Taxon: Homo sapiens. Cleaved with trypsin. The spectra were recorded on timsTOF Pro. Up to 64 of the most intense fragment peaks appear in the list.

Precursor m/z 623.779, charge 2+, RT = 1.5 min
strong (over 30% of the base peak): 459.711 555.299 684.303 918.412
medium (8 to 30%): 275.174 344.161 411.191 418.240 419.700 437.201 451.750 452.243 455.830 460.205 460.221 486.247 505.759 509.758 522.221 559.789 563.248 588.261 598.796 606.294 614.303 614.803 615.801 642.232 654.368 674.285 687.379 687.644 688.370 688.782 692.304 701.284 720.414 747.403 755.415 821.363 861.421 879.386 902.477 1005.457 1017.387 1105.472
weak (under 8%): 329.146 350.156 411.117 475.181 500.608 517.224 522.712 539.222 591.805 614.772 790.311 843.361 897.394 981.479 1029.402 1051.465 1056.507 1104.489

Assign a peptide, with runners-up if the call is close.
AAADPHEC(pam)YAK
P(correct): 0.99

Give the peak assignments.
459.711 = y7²⁺; 918.412 = y7; 684.303 = y5; 821.363 = y6; 588.261 = y10²⁺; 411.191 = y6²⁺; 674.285 = b7-H2O; 692.304 = b7; 1104.489 = y9; 614.772 = parent-H2O²⁺; 517.224 = y8²⁺; 1029.402 = b9; 329.146 = b4

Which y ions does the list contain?
y5, y6, y7, y8, y9 and y10.

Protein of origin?
Albumin (ALB, P02768), residues 386 to 396.

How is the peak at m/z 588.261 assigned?
m/z 588.261 is labelled y10²⁺, which refers to the last 10 residues (AADPHECYAK), charge 2+.

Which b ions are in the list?
b4, b7 and b9.